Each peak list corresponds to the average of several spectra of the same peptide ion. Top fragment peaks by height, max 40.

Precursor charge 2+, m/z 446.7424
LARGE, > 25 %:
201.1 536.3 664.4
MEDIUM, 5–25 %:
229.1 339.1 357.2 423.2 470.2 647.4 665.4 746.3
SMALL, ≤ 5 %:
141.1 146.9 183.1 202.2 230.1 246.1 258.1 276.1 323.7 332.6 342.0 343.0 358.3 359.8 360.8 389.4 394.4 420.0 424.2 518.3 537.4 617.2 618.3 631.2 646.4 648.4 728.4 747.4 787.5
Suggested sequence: DIQLFEK
Confidence: near certain, 99%
Could also be: none
Modified residues: none
Monoisotopic mass: 891.4702 Da
Backbone bonds with an ion: 6 of 6
Residues whose order the peaks leave open: none
Peaks accounted for: 201.1 (a2) | 229.1 (b2) | 258.1 (y2-H2O) | 276.1 (y2) | 323.7 (y5-H2O++) | 332.6 (y5++) | 339.1 (b3-H2O) | 357.2 (b3) | 358.3 (b3 13C) | 389.4 (y6++) | 423.2 (y3) | 424.2 (y3 13C) | 470.2 (b4) | 536.3 (y4) | 537.4 (y4 13C) | 617.2 (b5) | 618.3 (b5 13C) | 646.4 (y5-H2O) | 647.4 (y5-NH3) | 648.4 (y5-NH3 13C) | 664.4 (y5) | 665.4 (y5 13C) | 728.4 (b6-H2O) | 746.3 (b6) | 747.4 (b6 13C)

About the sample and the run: Organism: Schizosaccharomyces pombe. Fragmentation | CID. Fragment masses are of low resolution, good to about 0.5 m/z.